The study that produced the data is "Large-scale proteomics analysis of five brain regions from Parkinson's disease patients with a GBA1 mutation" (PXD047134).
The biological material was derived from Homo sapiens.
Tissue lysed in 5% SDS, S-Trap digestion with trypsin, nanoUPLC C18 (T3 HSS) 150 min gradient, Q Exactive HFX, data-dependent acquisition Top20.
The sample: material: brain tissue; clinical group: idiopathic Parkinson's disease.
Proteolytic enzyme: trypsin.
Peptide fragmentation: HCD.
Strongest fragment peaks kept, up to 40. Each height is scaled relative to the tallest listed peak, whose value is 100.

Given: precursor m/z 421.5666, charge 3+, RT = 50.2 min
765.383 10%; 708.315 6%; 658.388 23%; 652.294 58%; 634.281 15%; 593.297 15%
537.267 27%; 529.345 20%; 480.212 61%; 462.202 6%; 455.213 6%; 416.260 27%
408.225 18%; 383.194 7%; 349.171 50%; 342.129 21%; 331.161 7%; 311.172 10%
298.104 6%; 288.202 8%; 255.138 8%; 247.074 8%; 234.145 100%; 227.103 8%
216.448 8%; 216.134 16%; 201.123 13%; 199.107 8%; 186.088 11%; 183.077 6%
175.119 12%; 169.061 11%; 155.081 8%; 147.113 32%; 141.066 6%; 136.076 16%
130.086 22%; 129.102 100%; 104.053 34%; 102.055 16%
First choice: TTLEKLEVDSK
How sure: high, 90%
Competing matches: none close
PTMs: none
Chemical formula: C54H95N13O21
Theoretical neutral mass: 1261.6765 Da
Precursor mass error: +1.1 ppm
Bonds covered: 4 of 10
Species: Homo sapiens
Observed mass: 1261.678 Da
Residues the ladder does not order: T1-E7
Identified fragments:
765.383 10% [none]; 708.315 6% [none]; 658.388 23% [none]; 652.294 58% [none]; 634.281 15% [none]; 593.297 15% [none]
537.267 27% [none]; 529.345 20% [none]; 480.212 61% [none]; 462.202 6% [none]; 455.213 6% [none]; 416.260 27% [none]
408.225 18% [b7++]; 383.194 7% [none]; 349.171 50% [y3+]; 342.129 21% [none]; 331.161 7% [y3-H2O+]; 311.172 10% [none]
298.104 6% [none]; 288.202 8% [none]; 255.138 8% [none]; 247.074 8% [none]; 234.145 100% [y2+]; 227.103 8% [none]
216.448 8% [none]; 216.134 16% [y2-H2O+]; 201.123 13% [none]; 199.107 8% [none]; 186.088 11% [none]; 183.077 6% [none]
175.119 12% [none]; 169.061 11% [none]; 155.081 8% [none]; 147.113 32% [y1+]; 141.066 6% [none]; 136.076 16% [none]
130.086 22% [y1-NH3+]; 129.102 100% [y1-H2O+]; 104.053 34% [none]; 102.055 16% [E immonium]